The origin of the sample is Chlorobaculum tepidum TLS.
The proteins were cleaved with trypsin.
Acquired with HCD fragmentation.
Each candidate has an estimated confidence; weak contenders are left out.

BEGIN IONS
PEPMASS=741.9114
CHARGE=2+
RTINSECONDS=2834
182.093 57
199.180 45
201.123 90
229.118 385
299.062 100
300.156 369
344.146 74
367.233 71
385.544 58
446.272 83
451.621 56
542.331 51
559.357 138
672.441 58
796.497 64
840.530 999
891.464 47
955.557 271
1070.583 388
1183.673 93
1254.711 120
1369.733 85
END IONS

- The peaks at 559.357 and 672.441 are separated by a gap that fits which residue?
  The residue mass of leucine or isoleucine (L/I) is 113.084, which matches the gap of 113.084.

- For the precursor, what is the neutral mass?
  Neutral mass: 1481.808 Da; formula: (m/z − 1.00728) × 2.

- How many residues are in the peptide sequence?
  14 amino acid residues.

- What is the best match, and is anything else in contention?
  IDALDDPAILTGLR (99%)

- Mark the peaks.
  840.530: y8, 1070.583: y10, 229.118: b2, 300.156: b3, 955.557: y9, 559.357: y5, 1254.711: y12, 1183.673: y11, 201.123: a2, 1369.733: y13, 446.272: y4, 344.146: int. LDD, 672.441: y6, 542.331: y5-NH3

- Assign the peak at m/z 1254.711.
  At m/z 1254.711 the ion is y12, which denotes the last 12 residues (ALDDPAILTGLR), charge 1+.

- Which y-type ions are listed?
  y4, y5, y6, y8, y9, y10, y11, y12 and y13.

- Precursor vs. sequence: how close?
  The theoretical value, m/z 741.9118, yields a relative error of -0.5 ppm.

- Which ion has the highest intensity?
  m/z: 840.530 | Ion: y8 | Description: the last 8 residues (PAILTGLR), charge 1+